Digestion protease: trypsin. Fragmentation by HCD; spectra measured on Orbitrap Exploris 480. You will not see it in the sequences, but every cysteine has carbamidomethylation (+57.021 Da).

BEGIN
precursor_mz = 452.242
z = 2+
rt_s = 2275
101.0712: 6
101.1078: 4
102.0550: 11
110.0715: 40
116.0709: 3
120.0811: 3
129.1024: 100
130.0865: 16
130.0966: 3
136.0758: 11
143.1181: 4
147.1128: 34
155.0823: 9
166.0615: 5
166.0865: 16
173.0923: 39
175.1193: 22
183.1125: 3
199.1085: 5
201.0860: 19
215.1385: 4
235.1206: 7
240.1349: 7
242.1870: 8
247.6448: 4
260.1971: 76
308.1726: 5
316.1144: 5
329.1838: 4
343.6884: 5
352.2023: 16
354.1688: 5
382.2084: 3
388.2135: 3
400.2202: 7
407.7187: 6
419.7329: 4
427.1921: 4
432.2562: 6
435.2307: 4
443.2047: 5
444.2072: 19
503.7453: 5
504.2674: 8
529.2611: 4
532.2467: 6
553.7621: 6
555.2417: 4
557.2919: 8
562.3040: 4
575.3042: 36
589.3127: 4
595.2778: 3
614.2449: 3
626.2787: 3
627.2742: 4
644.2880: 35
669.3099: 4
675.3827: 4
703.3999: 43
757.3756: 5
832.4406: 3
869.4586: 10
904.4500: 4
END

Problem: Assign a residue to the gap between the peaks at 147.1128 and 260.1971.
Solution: Measured gap 113.0843 versus residue mass 113.0841: a match to leucine or isoleucine (L/I).

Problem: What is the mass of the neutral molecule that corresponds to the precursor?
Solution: The m/z less the proton mass (1.00728), all multiplied by 2, is 902.469 Da.

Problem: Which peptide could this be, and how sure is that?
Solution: AEKAEDLK [very high, 99%]

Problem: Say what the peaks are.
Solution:
ion	m/z
y1	147.1128
y2	260.1971
y4	504.2674
y5	575.3042
y6	703.3999
y6²⁺	352.2023
y7	832.4406
b2	201.0860
b3	329.1838
b4	400.2202
b5	529.2611
b6	644.2880
b7	757.3756
y1-H2O	129.1024
y1-NH3	130.0865
y2-H2O	242.1870
y5-H2O	557.2919
y6-NH3²⁺	343.6884
y7-H2O²⁺	407.7187
b4-H2O	382.2084
b6-H2O	626.2787
a2	173.0923
internal-AED	316.1144
internal-KAED	444.2072
imm K	101.1078
imm E	102.0550

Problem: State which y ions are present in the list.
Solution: y1, y2, y4, y5, y6 and y7.

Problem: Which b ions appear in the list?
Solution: b2, b3, b4, b5, b6 and b7.

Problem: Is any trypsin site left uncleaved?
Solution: Yes, 1: after K3.

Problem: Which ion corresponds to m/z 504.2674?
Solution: The identity of the m/z 504.2674 peak is y4: the last 4 residues (EDLK), charge 1+.